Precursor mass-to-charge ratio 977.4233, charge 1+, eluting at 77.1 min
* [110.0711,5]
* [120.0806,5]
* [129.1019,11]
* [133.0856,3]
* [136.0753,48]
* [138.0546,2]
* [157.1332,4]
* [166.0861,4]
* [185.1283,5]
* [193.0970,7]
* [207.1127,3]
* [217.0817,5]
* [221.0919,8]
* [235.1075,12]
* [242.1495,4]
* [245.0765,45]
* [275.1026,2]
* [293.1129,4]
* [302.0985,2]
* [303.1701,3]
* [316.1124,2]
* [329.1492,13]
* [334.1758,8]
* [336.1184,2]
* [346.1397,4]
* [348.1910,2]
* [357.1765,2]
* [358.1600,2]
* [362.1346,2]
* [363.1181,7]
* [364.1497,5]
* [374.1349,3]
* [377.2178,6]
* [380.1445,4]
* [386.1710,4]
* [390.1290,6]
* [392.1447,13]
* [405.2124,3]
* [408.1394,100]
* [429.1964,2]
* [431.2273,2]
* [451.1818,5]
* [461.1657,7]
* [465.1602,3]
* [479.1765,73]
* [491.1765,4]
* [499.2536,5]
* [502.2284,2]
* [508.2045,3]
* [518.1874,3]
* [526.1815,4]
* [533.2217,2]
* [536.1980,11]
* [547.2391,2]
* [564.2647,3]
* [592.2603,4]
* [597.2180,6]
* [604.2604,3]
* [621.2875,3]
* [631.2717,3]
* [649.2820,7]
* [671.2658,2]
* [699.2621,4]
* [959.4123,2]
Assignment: DEYAIGYF (99%)
PTMs: none
Matched intensity: 77%
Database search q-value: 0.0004
Neutral mass: 976.416 Da
Fragment ions: 120.0806 is immonium F, 136.0753 is immonium Y, 157.1332 is AI-CO internal, 166.0861 is y1, 185.1283 is AI internal, 193.0970 is GY-CO internal, 207.1127 is YA-CO internal, 217.0817 is a2, 221.0919 is GY internal, 235.1075 is YA internal, 242.1495 is AIG internal, 245.0765 is b2, 275.1026 is EY-H2O internal, 293.1129 is EY internal, 329.1492 is y2, 334.1758 is IGY internal, 346.1397 is EYA-H2O internal, 348.1910 is YAI internal, 364.1497 is EYA internal, 380.1445 is a3, 386.1710 is y3, 405.2124 is YAIG internal, 408.1394 is b3, 451.1818 is a4, 461.1657 is b4-H2O, 479.1765 is b4, 499.2536 is y4, 564.2647 is a5, 592.2603 is b5, 621.2875 is a6, 631.2717 is b6-H2O, 649.2820 is b6, 959.4123 is parent-H2O

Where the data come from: Taxonomy: Homo sapiens. W6/32 immunoprecipitation of MHC class I from CHAPS lysates, TFA elution, split onto C18 Sep-Pak with 5/20/35/50% ACN or sequential elution, C18 desalting; nanoLC (EASY-nLC 1200, C18-AQ, 44 min) on Orbitrap Exploris 480 / Q Exactive, DDA. Conditions of this sample: strain: LP-1; material: cell line MHC class I immunopeptides; extract: 50% acetonitrile C18 elution. The spectra come from peptides that were not subjected to protease digestion. The technique used to fragment the peptides was HCD.